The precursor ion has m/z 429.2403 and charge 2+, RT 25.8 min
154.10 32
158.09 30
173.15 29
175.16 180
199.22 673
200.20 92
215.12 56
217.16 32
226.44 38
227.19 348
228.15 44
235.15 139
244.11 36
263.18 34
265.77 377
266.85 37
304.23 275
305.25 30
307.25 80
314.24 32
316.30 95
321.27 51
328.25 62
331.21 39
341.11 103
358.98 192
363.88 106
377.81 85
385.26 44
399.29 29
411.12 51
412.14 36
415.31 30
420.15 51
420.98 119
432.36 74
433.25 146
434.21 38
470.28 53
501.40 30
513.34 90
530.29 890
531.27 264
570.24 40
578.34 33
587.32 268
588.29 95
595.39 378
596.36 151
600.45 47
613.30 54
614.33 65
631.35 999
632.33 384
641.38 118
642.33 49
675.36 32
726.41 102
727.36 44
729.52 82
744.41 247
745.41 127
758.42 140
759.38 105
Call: LLTPEER (almost certain, 99%)
Mods: none
Formula: C37H64N10O13
Explained intensity: 61%
Cleavages seen: 6 of 6
Neutral mass: 856.466 Da
Residues the ladder does not order: none
Peak assignments: y1-NH3 (158.09), y1 (175.16), a2 (199.22), b2 (227.19), y4^2 (265.77), y2 (304.23), y5^2 (316.30), b3 (328.25), y3-H2O (415.31), y3 (433.25), y3 iso1 (434.21), y4 (530.29), y4 iso1 (531.27), y5-H2O (613.30), y5-NH3 (614.33), y5 (631.35), y5 iso1 (632.33), y6-H2O (726.41), y6 (744.41), y6 iso1 (745.41)

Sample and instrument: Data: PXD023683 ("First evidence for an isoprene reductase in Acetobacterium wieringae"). Sample conditions: organism: enrichment culture (Acetobacterium wieringae and Comamonas sp.); material: cells; medium: H2/bicarbonate minimal medium; treatment: no isoprene; time: 10 days. The digest was prepared with trypsin. Fragmentation: HCD; instrument: Orbitrap Fusion Lumos. MS2 resolution: low (0.5 m/z tolerance).